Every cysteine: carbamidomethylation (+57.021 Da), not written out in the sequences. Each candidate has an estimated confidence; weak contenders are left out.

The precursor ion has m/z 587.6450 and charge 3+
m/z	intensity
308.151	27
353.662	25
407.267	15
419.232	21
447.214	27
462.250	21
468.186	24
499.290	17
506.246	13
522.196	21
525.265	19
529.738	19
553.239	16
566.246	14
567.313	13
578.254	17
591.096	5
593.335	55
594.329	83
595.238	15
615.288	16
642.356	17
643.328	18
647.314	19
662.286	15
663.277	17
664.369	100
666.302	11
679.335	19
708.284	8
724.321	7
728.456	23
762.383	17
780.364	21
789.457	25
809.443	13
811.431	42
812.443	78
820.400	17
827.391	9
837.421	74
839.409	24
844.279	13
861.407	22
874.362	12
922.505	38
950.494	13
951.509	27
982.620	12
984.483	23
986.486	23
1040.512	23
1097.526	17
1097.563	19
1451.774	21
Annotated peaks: 407.267 is y3 +FLK | 593.335 is y5 +AD | 664.369 is y6 +A | 811.431 is y7 +F | 679.335 is b6 | 837.421 is b8 +TG | 950.494 is b9 +L | 1097.563 is b10 +F | 762.383 is b7-18 | 922.505 is a9 | 419.232 is internal TGLF
Best candidate: IAIHDETGLFAADFLK 0.90
Elemental formula: C82H125N19O24 | Theoretical neutral mass: 1759.9145 Da | Matched intensity: 31% | Backbone bonds with an ion: 6 of 15 | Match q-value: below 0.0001 | Measured neutral mass: 1759.913 Da

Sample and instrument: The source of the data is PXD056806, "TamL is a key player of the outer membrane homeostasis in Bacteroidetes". Species: Flavobacterium johnsoniae. The sample: medium: CYE medium. enzyme=trypsin. The spectra were recorded on timsTOF Pro.